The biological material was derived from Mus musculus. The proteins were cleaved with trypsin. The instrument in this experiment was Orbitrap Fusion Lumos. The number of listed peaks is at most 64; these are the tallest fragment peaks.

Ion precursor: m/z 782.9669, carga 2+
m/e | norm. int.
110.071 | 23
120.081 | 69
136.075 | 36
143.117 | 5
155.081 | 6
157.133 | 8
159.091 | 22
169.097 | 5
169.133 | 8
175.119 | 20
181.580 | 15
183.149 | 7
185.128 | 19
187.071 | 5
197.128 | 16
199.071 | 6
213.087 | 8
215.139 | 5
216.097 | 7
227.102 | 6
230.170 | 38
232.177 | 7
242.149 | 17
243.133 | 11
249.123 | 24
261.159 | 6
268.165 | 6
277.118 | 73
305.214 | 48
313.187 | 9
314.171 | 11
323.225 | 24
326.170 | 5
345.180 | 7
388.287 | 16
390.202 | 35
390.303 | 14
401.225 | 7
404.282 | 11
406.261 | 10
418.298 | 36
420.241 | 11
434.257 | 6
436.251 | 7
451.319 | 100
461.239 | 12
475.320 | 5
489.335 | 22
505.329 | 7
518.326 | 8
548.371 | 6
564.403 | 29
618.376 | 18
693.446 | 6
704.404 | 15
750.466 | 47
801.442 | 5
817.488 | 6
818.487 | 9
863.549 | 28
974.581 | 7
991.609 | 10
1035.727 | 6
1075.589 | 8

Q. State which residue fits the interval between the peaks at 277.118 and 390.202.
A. Taking the difference yields 113.084, in agreement with leucine or isoleucine (L/I), residue mass 113.084.

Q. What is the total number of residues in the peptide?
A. Residue count: 11.

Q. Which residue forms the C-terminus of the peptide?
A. K, lysine.

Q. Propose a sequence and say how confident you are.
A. FELALQLGELK(tmtpro)
Posterior probability: 99%

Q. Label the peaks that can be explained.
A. {"120.081": "immonium F", "157.133": "internal LA-CO", "185.128": "internal LA", "187.071": "internal GE", "215.139": "internal EL-CO", "242.149": "internal LQ", "243.133": "internal EL", "249.123": "a2", "277.118": "b2", "305.214": "cleaved tag", "313.187": "internal ALQ", "314.171": "internal ELA", "390.202": "b3", "451.319": "y1", "461.239": "b4", "564.403": "y2", "693.446": "y3", "750.466": "y4", "863.549": "y5", "974.581": "y6-NH3", "991.609": "y6"}

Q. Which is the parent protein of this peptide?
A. Coatomer subunit beta' (Copb2, O55029), residues 645 to 655.

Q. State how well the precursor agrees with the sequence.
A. m/z calculated: 782.9671. Resulting error: -0.3 ppm.